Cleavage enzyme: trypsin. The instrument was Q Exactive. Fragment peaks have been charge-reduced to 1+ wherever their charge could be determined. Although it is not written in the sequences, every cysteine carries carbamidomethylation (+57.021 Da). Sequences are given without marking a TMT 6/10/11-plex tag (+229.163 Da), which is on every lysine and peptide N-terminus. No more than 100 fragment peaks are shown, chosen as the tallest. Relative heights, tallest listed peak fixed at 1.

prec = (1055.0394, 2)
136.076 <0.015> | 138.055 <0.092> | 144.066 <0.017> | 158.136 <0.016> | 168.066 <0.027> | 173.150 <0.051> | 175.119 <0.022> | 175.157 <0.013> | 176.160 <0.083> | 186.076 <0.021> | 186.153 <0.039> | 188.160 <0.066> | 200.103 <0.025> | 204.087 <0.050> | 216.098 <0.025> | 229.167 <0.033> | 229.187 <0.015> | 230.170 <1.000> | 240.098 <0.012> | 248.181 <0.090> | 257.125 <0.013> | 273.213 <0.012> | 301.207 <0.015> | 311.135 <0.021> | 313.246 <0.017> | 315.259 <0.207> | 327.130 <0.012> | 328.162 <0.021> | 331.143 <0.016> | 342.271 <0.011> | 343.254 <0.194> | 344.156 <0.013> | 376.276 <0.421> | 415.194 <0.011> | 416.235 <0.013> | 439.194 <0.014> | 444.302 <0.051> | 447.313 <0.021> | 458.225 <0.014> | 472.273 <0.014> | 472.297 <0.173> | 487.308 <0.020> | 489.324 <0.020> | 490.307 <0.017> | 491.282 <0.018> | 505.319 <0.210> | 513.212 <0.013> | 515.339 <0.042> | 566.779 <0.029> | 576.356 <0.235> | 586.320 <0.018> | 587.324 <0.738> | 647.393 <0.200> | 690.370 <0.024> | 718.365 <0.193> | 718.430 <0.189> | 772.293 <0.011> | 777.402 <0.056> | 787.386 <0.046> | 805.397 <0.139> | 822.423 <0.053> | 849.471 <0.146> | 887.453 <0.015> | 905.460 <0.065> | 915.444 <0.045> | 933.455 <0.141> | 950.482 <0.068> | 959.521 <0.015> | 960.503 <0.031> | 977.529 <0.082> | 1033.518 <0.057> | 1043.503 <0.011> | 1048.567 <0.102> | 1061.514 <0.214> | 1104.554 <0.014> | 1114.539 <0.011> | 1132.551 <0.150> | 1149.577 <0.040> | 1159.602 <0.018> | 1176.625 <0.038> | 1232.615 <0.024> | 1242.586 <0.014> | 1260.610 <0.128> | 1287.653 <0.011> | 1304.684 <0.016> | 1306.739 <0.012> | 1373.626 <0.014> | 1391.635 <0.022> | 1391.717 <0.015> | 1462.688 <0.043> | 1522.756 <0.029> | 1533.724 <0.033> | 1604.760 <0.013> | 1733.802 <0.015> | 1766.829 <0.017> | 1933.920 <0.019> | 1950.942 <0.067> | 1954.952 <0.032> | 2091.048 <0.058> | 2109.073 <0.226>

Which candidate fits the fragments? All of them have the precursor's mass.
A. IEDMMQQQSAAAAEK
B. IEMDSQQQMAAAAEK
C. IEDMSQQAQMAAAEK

C = IEDMSQQAQMAAAEK.

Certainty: 0.99
Fragment ions: 200.103 is internal QA | 216.098 is internal SQ | 230.170 is intact tag | 257.125 is internal QQ | 315.259 is a1+ | 328.162 is internal QQA | 331.143 is internal AQM | 343.254 is b1+ | 344.156 is internal SQQ | 376.276 is y1+ | 415.194 is internal SQQA | 444.302 is a2+ | 472.297 is b2+ | 487.308 is y2-H2O+ | 505.319 is y2+ | 576.356 is y3+ | 587.324 is b3+ | 647.393 is y4+ | 690.370 is a4+ | 718.365 is b4+ | 718.430 is y5+ | 777.402 is a5+ | 787.386 is b5-H2O+ | 805.397 is b5+ | 849.471 is y6+ | 905.460 is a6+ | 915.444 is b6-H2O+ | 933.455 is b6+ | 959.521 is y7-H2O+ | 960.503 is y7-NH3+ | 977.529 is y7+ | 1033.518 is a7+ | 1043.503 is b7-H2O+ | 1048.567 is y8+ | 1061.514 is b7+ | 1104.554 is a8+ | 1114.539 is b8-H2O+ | 1132.551 is b8+ | 1159.602 is y9-NH3+ | 1176.625 is y9+ | 1232.615 is a9+ | 1260.610 is b9+ | 1287.653 is y10-NH3+ | 1304.684 is y10+ | 1391.717 is y11+ | 1462.688 is b11+ | 1522.756 is y12+ | 1533.724 is b12+ | 1604.760 is b13+ | 1733.802 is b14+ | 1766.829 is y14+ | 2109.073 is precursor+